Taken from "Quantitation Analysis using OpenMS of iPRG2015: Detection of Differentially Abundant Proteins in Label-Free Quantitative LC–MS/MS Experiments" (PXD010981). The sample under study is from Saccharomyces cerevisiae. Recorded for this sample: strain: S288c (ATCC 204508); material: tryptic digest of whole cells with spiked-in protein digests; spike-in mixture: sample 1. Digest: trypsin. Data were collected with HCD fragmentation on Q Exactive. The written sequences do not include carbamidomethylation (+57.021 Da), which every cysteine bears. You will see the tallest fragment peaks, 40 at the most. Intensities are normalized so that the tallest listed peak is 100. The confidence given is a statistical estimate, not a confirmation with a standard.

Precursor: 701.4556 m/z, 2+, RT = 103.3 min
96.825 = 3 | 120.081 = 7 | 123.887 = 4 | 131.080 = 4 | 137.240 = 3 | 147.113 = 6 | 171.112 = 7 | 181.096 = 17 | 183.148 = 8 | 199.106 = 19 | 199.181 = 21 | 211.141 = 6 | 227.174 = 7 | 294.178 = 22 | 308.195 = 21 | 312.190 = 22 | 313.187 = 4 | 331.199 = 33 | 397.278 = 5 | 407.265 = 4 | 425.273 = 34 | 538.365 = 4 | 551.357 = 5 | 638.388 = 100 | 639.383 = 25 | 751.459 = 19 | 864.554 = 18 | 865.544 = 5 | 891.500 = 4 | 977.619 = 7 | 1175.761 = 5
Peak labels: y1 (147.113), internal PT-CO (171.112), internal PT-H2O (181.096), internal PT (199.106), a2 (199.181), b2 (227.174), internal IPP (308.195), internal LPT (312.190), y3-H2O (313.187), y3 (331.199), a4 (397.278), b4-H2O (407.265), b4 (425.273), b5 (538.365), y6 (638.388), y7 (751.459), y8 (864.554), y11 (1175.761)
Top hit: LLPTIIIPPIPSK
Reliability: 99%
Cleavages seen: 7 of 12 | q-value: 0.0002 | Protein's organism: Saccharomyces cerevisiae | Observed mass: 1400.897 Da